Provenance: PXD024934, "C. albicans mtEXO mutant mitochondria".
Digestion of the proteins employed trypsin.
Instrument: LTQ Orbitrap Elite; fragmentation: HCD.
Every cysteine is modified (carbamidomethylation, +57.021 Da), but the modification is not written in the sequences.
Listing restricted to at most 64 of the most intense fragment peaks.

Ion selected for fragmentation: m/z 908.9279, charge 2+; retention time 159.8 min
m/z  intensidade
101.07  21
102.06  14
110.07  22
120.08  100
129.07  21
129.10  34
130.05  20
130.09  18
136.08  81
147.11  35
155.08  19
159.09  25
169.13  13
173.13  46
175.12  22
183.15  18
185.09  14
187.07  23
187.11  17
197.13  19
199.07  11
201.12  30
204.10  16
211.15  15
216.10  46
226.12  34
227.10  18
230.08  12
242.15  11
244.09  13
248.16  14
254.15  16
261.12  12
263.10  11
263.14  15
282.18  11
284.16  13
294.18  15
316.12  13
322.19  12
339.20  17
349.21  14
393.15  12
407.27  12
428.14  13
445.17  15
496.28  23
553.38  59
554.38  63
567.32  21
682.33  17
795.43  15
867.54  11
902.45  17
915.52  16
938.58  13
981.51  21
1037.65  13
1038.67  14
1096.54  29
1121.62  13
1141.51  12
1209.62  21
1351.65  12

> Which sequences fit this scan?
TNNDYLDWLDAFTTK (firm)

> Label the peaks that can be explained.
120.08 is F immonium; 136.08 is Y immonium; 216.10 is b2; 147.11 is y1; 129.10 is y1-H2O; 1096.54 is y9; 159.09 is W immonium; 496.28 is y4; 567.32 is y5; 981.51 is y8; 1209.62 is y10; 130.09 is y1-NH3; 795.43 is y7; 445.17 is b4; 349.21 is y3; 248.16 is y2; 428.14 is b4-NH3; 199.07 is b2-NH3

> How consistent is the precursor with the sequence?
Error +5.3 ppm vs. calculated m/z 908.9230.

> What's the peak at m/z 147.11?
It is y1 at m/z 147.11: the last residue (K), charge 1+.